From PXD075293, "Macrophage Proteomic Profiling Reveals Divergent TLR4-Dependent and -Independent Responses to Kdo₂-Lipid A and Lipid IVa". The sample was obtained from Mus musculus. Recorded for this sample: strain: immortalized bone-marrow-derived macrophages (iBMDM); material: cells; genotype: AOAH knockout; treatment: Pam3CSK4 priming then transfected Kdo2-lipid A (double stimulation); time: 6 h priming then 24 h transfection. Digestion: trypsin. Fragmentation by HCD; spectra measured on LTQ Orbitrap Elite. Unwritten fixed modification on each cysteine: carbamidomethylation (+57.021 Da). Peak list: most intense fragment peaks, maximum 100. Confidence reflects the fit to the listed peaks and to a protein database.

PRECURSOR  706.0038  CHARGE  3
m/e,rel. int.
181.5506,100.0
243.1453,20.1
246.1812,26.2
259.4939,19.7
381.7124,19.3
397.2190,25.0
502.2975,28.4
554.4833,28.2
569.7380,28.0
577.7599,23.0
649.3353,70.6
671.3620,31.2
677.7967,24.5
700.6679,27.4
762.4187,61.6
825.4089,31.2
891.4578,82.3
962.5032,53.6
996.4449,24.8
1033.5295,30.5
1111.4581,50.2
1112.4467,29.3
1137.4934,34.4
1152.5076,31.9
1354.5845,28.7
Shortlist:
- KNPGVGNGDDEAAELM[Oxidation]QQVK, probability 0.90
Modifications: oxidation on M16
Formula: C86H142N26O34S
Monoisotopic mass: 2114.9902 Da
Error: -0.3 ppm
Share of listed intensity explained: 53%
Backbone bonds with an ion: 9 of 19
Protein: Microtubule-associated protein RP/EB family member 1 (Mapre1, Q61166)
Residues: 182-201
Protein's organism: Mus musculus
Precursor neutral mass: 2114.990 Da
Fragment annotation:
  243.1453 b2
  246.1812 y2
  381.7124 y6 2+
  397.2190 b4
  502.2975 y4
  577.7599 b12 2+
  649.3353 y5
  677.7967 b14 2+
  762.4187 y6
  891.4578 y7
  962.5032 y8
  1033.5295 y9
  1354.5845 b14